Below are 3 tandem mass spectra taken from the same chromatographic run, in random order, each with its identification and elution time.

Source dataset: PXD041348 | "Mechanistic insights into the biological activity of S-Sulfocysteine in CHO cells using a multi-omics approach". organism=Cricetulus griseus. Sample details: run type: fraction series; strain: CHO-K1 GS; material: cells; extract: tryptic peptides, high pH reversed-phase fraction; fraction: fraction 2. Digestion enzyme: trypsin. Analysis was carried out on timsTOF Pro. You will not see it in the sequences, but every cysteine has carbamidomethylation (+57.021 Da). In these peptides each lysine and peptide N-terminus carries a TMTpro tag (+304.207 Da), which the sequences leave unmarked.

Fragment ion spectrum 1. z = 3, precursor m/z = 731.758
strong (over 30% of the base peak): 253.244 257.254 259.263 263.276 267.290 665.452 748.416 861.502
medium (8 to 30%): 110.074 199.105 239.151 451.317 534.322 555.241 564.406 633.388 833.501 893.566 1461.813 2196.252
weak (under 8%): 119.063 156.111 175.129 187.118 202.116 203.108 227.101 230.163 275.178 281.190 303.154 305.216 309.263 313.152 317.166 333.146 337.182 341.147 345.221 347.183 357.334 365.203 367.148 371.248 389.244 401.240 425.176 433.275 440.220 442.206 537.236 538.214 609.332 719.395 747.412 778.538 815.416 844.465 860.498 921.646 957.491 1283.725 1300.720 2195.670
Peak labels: y1 = 451.317, y2 = 564.406, y3 = 665.452, y4 = 778.538, y5 = 893.566, b1 = 433.275, b2 = 534.322, b3 = 633.388, b4 = 748.416, b5 = 861.502, b9 = 1300.720, b5-NH3 = 844.465, internal PEN = 341.147, internal PENVD = 555.241, cleaved tag = 305.216
ID: QTVDIPENVDITLK
Probability correct: 0.99
tR = 130.8 min

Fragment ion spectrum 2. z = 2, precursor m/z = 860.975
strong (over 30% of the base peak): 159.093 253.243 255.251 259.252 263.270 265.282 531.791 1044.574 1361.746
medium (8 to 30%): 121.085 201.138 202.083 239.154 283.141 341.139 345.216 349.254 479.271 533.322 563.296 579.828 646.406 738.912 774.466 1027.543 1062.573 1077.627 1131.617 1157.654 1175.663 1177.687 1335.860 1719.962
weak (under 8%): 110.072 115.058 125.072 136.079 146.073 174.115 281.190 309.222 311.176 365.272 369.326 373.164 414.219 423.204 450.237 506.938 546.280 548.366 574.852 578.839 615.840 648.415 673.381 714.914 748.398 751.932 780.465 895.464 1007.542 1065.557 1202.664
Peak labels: b2 = 533.322, b3 = 646.406, b4 = 774.466, b7 = 1062.573, b8 = 1175.663, b9 = 1361.746, b7-H2O = 1044.574, b8-H2O = 1157.654, imm(W) = 159.093
ID: EVIQSNSLWLVE
Probability correct: 0.99
tR = 154.7 min

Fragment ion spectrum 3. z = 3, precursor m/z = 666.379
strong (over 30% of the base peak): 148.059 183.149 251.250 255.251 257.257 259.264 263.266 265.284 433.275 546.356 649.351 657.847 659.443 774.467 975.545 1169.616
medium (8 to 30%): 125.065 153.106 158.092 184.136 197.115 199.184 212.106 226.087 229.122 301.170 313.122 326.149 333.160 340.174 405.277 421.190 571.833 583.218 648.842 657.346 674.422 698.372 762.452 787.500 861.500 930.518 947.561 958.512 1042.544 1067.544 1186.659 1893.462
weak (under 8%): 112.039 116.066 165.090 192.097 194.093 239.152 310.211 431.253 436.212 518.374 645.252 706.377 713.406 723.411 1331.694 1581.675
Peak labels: y1 = 148.059, b1 = 433.275, b2 = 546.356, b3 = 659.443, b4 = 774.467, b5 = 861.500, b6 = 975.545, b8 = 1186.659, b6-NH3 = 958.512, b8-NH3 = 1169.616, a1 = 405.277, internal PLV = 310.211, internal NPN = 326.149
ID: QLIDSNPNQPLVILE
Probability correct: 0.99
tR = 155.1 min